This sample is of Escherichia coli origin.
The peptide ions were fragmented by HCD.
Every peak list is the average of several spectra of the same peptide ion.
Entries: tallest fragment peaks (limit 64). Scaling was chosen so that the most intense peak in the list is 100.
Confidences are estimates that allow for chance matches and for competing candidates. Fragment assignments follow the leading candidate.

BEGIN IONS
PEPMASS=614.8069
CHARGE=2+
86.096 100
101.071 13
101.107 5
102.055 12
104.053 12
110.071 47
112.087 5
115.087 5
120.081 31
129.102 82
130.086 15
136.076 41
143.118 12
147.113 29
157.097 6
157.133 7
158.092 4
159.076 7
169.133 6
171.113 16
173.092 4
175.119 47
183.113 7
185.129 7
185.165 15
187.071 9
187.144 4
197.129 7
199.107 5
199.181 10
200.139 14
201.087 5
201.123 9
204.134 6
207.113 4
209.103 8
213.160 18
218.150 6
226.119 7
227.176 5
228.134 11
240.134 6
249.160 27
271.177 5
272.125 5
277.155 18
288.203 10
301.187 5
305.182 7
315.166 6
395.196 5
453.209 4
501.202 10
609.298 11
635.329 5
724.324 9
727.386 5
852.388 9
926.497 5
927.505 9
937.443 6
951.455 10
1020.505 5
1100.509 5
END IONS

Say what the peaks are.
86.096,immonium L/I
129.102,y1-18
136.076,immonium Y
147.113,y1
130.086,y1-17
200.139,y2-18
104.053,immonium M
201.123,y2-17
305.182,y3
937.443,y9
218.150,y2
1100.509,y10
101.107,a1

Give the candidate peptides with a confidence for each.
KYADMLAMSAK (0.99)

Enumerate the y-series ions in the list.
y1, y2, y3, y9 and y10.

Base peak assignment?
m/z 86.096, ion immonium L/I, the immonium ion of leucine or isoleucine.

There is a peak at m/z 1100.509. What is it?
That peak, m/z 1100.509, is y10: the last 10 residues (YADMLAMSAK), charge 1+.

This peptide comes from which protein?
Tryptophanase (tnaA, P0A853), residues 259 to 269.